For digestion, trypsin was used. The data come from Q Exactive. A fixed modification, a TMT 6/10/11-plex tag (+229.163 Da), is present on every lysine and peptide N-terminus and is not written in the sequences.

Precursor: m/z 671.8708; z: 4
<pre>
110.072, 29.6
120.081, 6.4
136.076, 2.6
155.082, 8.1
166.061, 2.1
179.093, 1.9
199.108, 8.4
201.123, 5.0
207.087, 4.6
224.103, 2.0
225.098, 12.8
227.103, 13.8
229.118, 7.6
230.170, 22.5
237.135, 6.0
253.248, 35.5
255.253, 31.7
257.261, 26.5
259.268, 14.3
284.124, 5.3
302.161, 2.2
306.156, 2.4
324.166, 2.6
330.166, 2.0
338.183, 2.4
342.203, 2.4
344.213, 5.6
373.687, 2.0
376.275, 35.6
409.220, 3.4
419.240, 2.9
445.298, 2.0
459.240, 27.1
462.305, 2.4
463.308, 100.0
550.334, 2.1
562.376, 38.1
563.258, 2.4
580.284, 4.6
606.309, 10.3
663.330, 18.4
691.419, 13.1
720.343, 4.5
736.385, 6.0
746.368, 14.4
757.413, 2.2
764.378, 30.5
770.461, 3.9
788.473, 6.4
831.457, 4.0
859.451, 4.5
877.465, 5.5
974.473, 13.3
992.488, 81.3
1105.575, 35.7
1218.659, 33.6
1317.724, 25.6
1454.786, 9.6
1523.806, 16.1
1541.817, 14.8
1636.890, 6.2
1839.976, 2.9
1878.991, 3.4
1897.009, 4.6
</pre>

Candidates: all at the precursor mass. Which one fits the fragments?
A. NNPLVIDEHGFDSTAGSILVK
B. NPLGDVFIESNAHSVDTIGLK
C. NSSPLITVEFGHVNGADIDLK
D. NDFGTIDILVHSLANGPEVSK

Option D.

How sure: confident, 99%
Fragment ions:
110.072,imm(H)
120.081,imm(F)
155.082,GP internal
199.108,PE-CO internal
201.123,SL internal
207.087,HS-H2O internal
225.098,HS internal
227.103,PE internal
229.118,ID internal
230.170,cleaved tag
237.135,VH internal
284.124,GPE internal
306.156,VHS-H2O internal
324.166,VHS internal
330.166,TID internal
338.183,HSL internal
342.203,IDI internal
344.213,b1+
376.275,y1+
409.220,HSLA internal
445.298,y2-H2O+
459.240,b2+
463.308,y2+
562.376,y3+
606.309,b3+
663.330,b4+
691.419,y4+
736.385,a5+
746.368,b5-H2O+
764.378,b5+
770.461,y5-H2O+
788.473,y5+
859.451,b6-H2O+
877.465,b6+
974.473,b7-H2O+
992.488,b7+
1105.575,b8+
1218.659,b9+
1317.724,b10+
1454.786,b11+
1523.806,b12-H2O+
1541.817,b12+
1636.890,b13-H2O+
1839.976,b15+
1878.991,b16-H2O+
1897.009,b16+